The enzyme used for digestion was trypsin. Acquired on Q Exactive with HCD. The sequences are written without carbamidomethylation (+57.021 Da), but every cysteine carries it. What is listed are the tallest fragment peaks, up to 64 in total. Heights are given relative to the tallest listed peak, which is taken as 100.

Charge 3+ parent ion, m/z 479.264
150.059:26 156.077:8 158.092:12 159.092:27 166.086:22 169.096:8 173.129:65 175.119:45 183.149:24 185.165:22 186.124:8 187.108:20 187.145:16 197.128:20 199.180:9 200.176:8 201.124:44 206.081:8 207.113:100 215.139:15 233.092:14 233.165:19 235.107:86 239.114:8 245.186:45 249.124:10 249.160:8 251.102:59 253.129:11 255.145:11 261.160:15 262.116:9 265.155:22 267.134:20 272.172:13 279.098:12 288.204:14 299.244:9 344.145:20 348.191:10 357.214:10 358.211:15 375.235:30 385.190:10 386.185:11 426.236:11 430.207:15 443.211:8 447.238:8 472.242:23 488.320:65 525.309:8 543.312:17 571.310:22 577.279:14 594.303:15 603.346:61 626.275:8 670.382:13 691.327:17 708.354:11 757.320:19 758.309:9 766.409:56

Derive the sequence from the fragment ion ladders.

Precursor m/z 479.264 at 3+ works out to 1434.770 Da neutral mass.

y series, read from the C-terminus, beginning at water plus a proton (19.018):
y1 175.119: +156.101 = R
y2 288.204: +113.085 = L/I
y3 375.235: +87.031 = S
y4 488.320: +113.085 = L/I
y5 603.346: +115.026 = D
y6 766.409: +163.063 = Y
Delta mass, final y ion to intact peptide (MH+): 669.37 = an unassigned stretch

From the N-terminus, the b series, with one proton (1.007) as its origin:
b? 357.214: +356.207 = an unassigned stretch
b? 472.242: +115.028 = D
b? 571.310: +99.068 = V
b? 670.382: +99.072 = V

That gives [gap 356.207]DVVYDLSLR; these steps do not settle the rest. L is written for L/I.

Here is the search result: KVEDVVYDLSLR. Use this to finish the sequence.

356.207 = KVE (calculated 356.206)
The peptide's calculated mass is 1434.772 Da.

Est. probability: 99%
Interpreted peaks:
ion	m/z
y4	488.320
y5	603.346
y6	766.409
y1	175.119
y3	375.235
b4	472.242
b5	571.310
int. VED	344.145
a5	543.312
y3-NH3	358.211
y2	288.204
b6	670.382
y1-NH3	158.092
b3	357.214
a2	200.176
int. VEDV	443.211